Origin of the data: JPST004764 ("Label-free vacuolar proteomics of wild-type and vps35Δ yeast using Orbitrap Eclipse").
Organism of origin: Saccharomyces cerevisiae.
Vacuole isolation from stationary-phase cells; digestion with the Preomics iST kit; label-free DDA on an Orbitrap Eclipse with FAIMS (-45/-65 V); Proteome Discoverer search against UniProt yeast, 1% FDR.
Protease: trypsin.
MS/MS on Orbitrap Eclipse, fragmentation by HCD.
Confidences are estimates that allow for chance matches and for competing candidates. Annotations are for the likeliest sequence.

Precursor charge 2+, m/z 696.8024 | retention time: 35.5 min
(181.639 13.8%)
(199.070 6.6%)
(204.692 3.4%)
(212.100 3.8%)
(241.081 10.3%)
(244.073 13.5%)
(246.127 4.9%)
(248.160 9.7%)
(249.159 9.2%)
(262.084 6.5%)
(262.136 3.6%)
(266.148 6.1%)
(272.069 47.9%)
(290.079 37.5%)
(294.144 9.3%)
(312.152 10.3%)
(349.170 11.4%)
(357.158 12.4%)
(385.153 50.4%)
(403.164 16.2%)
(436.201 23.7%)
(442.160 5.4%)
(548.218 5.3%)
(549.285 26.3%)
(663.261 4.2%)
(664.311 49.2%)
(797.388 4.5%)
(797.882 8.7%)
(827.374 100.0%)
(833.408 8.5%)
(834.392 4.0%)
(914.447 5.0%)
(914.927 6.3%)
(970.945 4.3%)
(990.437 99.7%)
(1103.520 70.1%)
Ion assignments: 827.374 (y7), 990.437 (y8), 1103.520 (y9), 385.153 (b3-H2O), 664.311 (y6), 272.069 (b2-H2O), 290.079 (b2), 549.285 (y5), 436.201 (y4), 403.164 (b3), 349.170 (y3), 262.084 (a2), 442.160 (int. YYD), 548.218 (b4-H2O), 262.136 (y2)
Plausible peptides:
- EC[Carbamidomethyl]LYYDLSSDK [99%]
PTMs: carbamidomethylation on C2
Chemical formula: C60H89N13O23S
Calculated monoisotopic mass: 1391.5915 Da
Matched intensity: 78%
Bonds covered: 8 of 10
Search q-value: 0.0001
Protein: Protein ERP4 (ERP4, Q12450)
Precursor neutral mass: 1391.590 Da
Residues the ladder does not order: E1-C2, D10-K11